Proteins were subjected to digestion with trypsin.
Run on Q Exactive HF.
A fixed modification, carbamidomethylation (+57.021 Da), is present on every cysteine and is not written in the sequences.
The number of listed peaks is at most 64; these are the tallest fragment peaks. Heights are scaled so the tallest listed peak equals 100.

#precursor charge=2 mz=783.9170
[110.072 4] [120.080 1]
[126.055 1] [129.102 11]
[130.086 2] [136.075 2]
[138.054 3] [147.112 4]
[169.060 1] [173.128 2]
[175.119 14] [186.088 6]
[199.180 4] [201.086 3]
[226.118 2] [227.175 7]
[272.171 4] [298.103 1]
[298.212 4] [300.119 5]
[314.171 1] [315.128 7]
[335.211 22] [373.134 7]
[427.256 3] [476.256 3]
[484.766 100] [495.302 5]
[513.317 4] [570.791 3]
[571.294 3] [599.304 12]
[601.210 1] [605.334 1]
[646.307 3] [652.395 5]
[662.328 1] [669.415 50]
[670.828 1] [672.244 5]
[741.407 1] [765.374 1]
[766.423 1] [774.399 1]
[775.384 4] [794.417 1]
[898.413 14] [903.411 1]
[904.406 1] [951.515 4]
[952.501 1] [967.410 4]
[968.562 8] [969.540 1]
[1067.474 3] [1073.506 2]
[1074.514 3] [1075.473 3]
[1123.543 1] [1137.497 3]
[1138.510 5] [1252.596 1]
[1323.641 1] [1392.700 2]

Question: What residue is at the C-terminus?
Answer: Arginine [R].

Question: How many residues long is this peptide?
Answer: 14 amino acid residues.

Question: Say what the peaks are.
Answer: 175.119 (y1) | 199.180 (a2) | 201.086 (internal AE) | 226.118 (internal PQ) | 227.175 (b2) | 298.212 (b3) | 300.119 (internal DPS) | 314.171 (internal LAE) | 373.134 (internal AEGD) | 427.256 (b4) | 476.256 (y8-NH3++) | 484.766 (y8++) | 495.302 (internal PQLR) | 570.791 (y10++) | 571.294 (y10++ 13C) | 599.304 (b6) | 652.395 (y5-NH3) | 669.415 (y5) | 670.828 (y12++) | 765.374 (b8-H2O) | 898.413 (b9) | 1252.596 (y11-NH3) | 1392.700 (b13)

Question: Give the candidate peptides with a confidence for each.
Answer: LLAEGDPSDPQLRR (confidence 99%)

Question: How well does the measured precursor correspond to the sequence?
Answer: +2.1 ppm, based on a calculated m/z of 783.9154.

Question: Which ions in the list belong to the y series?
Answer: y1, y5, y8, y10 and y12.

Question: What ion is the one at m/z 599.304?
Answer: That's b6 at m/z 599.304, in other words the first 6 residues (LLAEGD), charge 1+.